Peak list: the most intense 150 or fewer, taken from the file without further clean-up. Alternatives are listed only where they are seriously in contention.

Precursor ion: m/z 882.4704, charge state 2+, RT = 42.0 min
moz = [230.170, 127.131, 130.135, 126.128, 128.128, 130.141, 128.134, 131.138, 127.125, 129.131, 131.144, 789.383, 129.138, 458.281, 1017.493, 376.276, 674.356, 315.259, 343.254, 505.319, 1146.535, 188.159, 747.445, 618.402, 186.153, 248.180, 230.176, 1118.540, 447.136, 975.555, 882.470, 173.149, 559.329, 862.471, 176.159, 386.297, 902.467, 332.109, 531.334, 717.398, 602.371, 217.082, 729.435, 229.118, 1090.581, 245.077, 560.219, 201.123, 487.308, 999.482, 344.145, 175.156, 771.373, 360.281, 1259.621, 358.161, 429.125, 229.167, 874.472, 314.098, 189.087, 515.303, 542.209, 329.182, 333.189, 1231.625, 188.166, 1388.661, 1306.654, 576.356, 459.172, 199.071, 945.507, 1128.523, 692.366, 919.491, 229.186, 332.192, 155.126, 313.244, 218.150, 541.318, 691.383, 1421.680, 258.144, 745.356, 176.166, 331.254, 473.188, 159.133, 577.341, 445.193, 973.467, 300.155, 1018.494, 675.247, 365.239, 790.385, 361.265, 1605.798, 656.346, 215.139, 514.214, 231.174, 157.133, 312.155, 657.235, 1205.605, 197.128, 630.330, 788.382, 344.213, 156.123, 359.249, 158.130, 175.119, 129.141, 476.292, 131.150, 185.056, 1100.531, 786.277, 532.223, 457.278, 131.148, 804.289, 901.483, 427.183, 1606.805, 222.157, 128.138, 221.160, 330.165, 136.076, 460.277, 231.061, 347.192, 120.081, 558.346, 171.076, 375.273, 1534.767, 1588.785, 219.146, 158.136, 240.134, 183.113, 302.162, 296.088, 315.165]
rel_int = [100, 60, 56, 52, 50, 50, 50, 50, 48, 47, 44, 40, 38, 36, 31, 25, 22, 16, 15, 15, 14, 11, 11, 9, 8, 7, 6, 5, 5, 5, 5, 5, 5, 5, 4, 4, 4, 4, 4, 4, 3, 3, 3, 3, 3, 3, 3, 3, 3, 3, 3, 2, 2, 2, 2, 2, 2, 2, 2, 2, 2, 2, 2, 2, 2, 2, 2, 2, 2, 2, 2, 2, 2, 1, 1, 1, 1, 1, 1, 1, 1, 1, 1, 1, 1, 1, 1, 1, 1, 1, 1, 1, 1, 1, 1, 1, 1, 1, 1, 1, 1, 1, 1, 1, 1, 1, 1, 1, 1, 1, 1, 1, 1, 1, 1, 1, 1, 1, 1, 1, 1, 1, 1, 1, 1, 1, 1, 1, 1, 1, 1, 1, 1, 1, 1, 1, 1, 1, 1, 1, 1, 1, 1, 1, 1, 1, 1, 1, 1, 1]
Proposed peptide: [TMT6plex]-LDTDDLDEIEK[TMT6plex] [almost certain]
Chemical formula: C70[13C]8H128N14[15N]2O29
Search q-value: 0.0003
Neutral mass: 1762.926 Da
Assigned peaks: 230.170 -> cleaved tag, 127.131 -> tag reporter, 130.135 -> tag reporter, 126.128 -> tag reporter, 128.128 -> tag reporter, 130.141 -> tag reporter, 128.134 -> tag reporter, 131.138 -> tag reporter, 127.125 -> tag reporter, 129.131 -> tag reporter, 131.144 -> tag reporter, 789.383 -> b5, 129.138 -> tag reporter, 458.281 -> b2, 1017.493 -> b7, 376.276 -> y1, 674.356 -> b4, 315.259 -> a1, 343.254 -> b1, 505.319 -> y2, 1146.535 -> b8, 747.445 -> y4, 618.402 -> y3, 1118.540 -> a8, 447.136 -> int. DTDD, 975.555 -> y6, 882.470 -> prec²⁺, 559.329 -> b3, 862.471 -> y5, 902.467 -> b6, 332.109 -> int. DTD, 531.334 -> a3, 217.082 -> int. DT, 729.435 -> y4-H2O, 229.118 -> int. DL, 1090.581 -> y7, 245.077 -> int. DE, 201.123 -> int. DL-CO, 487.308 -> y2-H2O, 999.482 -> b7-H2O, 344.145 -> int. DDL, 771.373 -> b5-H2O, 1259.621 -> b9, 358.161 -> int. LDE, 874.472 -> a6, 314.098 -> int. DTD-H2O, 189.087 -> int. DT-CO, 1231.625 -> a9, 1388.661 -> b10, 1306.654 -> y9, 459.172 -> int. DDLD, 199.071 -> int. DT-H2O, 1128.523 -> b8-H2O, 541.318 -> b3-H2O, 1421.680 -> y10, 473.188 -> int. DLDE, 445.193 -> int. TDDL, 1018.494 -> b7+i, 790.385 -> b5+i, 656.346 -> b4-H2O, 231.174 -> cleaved tag+i, 1205.605 -> y8, 359.249 -> y1-NH3, 129.141 -> tag reporter, 131.150 -> tag reporter, 131.148 -> tag reporter, 128.138 -> tag reporter, 231.061 -> int. DD

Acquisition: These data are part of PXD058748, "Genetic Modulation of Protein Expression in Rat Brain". Species: Rattus norvegicus. Sample details: material: whole brain. Proteolysis was carried out with trypsin. Peptides were fragmented with HCD and the spectra were recorded on Orbitrap Fusion.